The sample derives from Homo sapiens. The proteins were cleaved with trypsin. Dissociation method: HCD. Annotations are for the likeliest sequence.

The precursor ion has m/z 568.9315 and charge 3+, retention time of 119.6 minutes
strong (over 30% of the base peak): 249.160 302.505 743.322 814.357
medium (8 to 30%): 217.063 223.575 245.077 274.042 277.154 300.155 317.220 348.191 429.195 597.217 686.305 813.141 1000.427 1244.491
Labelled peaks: 317.220: y(3) | 686.305: y(5) | 743.322: y(6) | 814.357: y(7) | 1000.427: y(8) | 1244.491: y(10) | 277.154: b(2) | 348.191: b(3) | 249.160: a(2) | 245.077: int. DE | 300.155: int. ALD | 429.195: int. ALDE
Candidate: YIALDEWAGC[+119.0041]FGIK (85%)
Mods: cysteinylation on C10; Calculated mass: 1703.7687 Da; Precursor mass error: +2.3 ppm; Bond coverage: 8 of 13; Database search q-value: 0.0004; Source protein: SPARC (SPARC, P09486); Species: Homo sapiens; Measured neutral mass: 1703.773 Da; Stretches of unproven order: Y1-I2, D5-E6, C10-F11, G12-K14